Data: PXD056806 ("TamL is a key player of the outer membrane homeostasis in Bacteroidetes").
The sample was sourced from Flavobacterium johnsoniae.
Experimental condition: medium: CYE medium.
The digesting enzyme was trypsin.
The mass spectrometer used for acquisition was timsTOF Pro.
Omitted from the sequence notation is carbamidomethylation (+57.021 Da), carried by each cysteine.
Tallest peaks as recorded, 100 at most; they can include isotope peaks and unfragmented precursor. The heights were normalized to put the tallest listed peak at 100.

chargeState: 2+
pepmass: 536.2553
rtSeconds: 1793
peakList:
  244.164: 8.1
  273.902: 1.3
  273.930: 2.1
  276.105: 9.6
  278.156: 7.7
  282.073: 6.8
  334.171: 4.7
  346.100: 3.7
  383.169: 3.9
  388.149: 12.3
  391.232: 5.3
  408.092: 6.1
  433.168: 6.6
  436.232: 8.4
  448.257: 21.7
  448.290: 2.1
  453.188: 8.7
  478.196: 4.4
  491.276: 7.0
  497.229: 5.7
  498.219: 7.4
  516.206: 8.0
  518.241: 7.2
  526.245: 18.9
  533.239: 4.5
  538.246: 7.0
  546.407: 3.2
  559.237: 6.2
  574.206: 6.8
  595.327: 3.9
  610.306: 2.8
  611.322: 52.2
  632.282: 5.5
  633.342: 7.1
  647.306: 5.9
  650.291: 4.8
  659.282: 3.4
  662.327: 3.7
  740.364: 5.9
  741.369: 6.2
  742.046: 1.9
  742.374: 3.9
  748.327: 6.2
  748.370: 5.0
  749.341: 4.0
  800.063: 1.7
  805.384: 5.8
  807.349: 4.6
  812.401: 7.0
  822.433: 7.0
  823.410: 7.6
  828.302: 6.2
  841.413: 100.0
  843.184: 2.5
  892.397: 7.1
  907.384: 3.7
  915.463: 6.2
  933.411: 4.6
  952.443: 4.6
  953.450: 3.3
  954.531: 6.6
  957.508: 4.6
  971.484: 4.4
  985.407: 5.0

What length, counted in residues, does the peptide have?
9 residues long.

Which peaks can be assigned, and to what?
y_7 at 841.413 | y_5 at 611.322 | y_4 at 448.257 | y_2 at 278.156 | y_7-H2O at 823.410 | y_6 at 740.364 | y_3 at 391.232 | y_8-H2O at 952.443 | b_8-H2O at 907.384 | y_8-H2O M+1 at 953.450

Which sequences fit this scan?
TETEYGLMK
Confidence in the match: 99%
Runners-up: none found